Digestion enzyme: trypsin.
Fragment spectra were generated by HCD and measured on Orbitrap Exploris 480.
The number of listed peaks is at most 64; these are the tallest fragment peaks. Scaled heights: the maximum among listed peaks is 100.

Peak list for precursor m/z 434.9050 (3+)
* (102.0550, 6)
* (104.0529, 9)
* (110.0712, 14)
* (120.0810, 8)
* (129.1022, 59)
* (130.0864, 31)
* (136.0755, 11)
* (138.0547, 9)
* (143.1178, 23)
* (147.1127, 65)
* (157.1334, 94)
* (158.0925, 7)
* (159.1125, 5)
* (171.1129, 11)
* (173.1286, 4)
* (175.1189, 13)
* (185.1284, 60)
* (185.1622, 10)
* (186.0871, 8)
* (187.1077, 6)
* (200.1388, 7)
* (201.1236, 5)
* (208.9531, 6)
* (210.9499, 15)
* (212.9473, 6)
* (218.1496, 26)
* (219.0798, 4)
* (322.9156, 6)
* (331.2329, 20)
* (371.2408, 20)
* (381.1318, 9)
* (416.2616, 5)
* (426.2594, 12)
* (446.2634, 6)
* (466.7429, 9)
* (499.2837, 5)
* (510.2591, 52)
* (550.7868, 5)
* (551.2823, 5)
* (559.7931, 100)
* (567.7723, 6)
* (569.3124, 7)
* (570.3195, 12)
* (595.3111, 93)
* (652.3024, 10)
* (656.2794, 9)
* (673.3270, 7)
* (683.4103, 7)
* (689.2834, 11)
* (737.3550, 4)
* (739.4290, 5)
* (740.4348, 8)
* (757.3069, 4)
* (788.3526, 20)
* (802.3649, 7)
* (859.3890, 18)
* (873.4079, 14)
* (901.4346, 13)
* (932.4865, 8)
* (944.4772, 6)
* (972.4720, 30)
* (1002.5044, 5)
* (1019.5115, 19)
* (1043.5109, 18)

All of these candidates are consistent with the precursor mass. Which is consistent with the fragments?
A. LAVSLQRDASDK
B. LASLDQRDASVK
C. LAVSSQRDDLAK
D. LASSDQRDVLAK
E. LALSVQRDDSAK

Option C.

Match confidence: firm
Peak assignments: 129.1022 = y1-H2O; 130.0864 = y1-NH3; 143.1178 = AV-CO internal; 147.1127 = y1; 157.1334 = a2; 159.1125 = VS-CO internal; 171.1129 = AV internal; 185.1284 = b2; 187.1077 = VS internal; 200.1388 = y2-H2O; 201.1236 = y2-NH3; 218.1496 = y2; 331.2329 = y3; 446.2634 = y4; 466.7429 = y8++; 510.2591 = y9++; 550.7868 = y10-H2O++; 551.2823 = y10-NH3++; 559.7931 = y10++; 595.3111 = y11++; 932.4865 = y8; 944.4772 = a9; 972.4720 = b9; 1019.5115 = y9